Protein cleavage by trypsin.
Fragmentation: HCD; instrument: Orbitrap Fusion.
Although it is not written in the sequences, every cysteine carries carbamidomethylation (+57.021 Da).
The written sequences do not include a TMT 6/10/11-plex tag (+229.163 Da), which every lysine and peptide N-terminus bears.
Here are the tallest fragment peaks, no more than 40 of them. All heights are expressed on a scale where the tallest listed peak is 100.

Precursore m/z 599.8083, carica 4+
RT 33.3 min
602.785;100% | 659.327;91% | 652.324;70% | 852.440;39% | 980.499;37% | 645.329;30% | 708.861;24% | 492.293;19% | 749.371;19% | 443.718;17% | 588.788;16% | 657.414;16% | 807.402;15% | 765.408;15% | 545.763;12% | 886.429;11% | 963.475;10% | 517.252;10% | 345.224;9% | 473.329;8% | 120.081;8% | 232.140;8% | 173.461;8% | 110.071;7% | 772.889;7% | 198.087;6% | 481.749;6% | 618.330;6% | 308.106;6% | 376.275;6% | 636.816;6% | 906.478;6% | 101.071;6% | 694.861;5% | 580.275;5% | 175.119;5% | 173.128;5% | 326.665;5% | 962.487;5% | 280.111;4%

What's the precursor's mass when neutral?
Applying (m/z − 1.00728) × 4 yields 2395.204 Da.

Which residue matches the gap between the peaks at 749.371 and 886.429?
Gap: 137.058 | Match: histidine (H) | Residue mass: 137.059

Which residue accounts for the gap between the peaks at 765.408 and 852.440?
The residue mass of serine (S) is 87.032, which matches the gap of 87.032.

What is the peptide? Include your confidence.
TDTAMHFGNLVQSICFLGR 0.99

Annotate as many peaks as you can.
- y1, 175.12
- y2, 232.14
- y3, 345.22
- y4, 492.29
- y5, 652.32
- y5^2, 326.67
- y6, 765.41
- y7, 852.44
- y8, 980.50
- b4, 618.33
- b5, 749.37
- b6, 886.43
- b6^2, 443.72
- b7^2, 517.25
- b8^2, 545.76
- b9^2, 602.79
- b10^2, 659.33
- b11^2, 708.86
- b12^2, 772.89
- y8-18, 962.49
- y8-17, 963.48
- y8-18^2, 481.75
- b13-18^2, 807.40
- int(CF-28), 280.11
- int(CF), 308.11
- imm(Q), 101.07
- imm(H), 110.07
- imm(F), 120.08

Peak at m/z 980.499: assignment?
Peak at m/z 980.499, assigned y8: the last 8 residues (QSICFLGR), charge 1+.